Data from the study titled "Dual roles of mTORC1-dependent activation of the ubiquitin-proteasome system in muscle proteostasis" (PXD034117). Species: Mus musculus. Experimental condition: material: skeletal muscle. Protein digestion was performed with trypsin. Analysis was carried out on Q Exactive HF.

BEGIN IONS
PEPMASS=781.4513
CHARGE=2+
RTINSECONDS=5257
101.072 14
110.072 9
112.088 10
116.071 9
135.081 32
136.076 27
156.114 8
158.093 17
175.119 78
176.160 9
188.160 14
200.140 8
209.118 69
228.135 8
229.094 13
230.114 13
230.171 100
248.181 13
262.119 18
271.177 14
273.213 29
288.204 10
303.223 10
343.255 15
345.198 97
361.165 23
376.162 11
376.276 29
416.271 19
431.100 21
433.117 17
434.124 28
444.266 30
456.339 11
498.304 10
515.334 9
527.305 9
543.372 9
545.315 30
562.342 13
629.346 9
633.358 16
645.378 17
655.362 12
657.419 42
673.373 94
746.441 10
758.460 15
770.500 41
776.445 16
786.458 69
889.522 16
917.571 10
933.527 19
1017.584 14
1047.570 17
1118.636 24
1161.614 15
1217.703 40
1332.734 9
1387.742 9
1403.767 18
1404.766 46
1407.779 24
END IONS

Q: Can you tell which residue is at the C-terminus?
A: It is arginine (R).

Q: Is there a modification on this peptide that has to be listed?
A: Yep: a TMT 6/10/11-plex tag on the N-terminus.

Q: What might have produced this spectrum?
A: [TMT6plex]-DVTQIFNNILR
Confidence in the match: 99%
Alternatives: none found

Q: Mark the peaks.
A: 101.07 [Q immonium]; 112.09 [R-NH3 immonium]; 158.09 [y1-NH3+]; 175.12 [y1+]; 200.14 [internal NI-CO]; 228.14 [internal NI]; 229.09 [internal NN]; 230.11 [internal TQ]; 230.17 [tag ion]; 262.12 [internal FN]; 271.18 [y2-NH3+]; 288.20 [y2+]; 345.20 [b1+]; 376.16 [internal FNN]; 416.27 [a2+]; 444.27 [b2+]; 498.30 [y4-NH3+]; 515.33 [y4+]; 527.31 [b3-H2O+]; 545.32 [b3+]; 645.38 [a4+]; 655.36 [b4-H2O+]; 673.37 [b4+]; 758.46 [a5+]; 776.45 [y6+]; 786.46 [b5+]; 889.52 [y7+]; 933.53 [b6+]; 1017.58 [y8+]; 1047.57 [b7+]; 1118.64 [y9+]; 1161.61 [b8+]; 1217.70 [y10+]

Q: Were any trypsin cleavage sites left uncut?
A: The peptide contains none.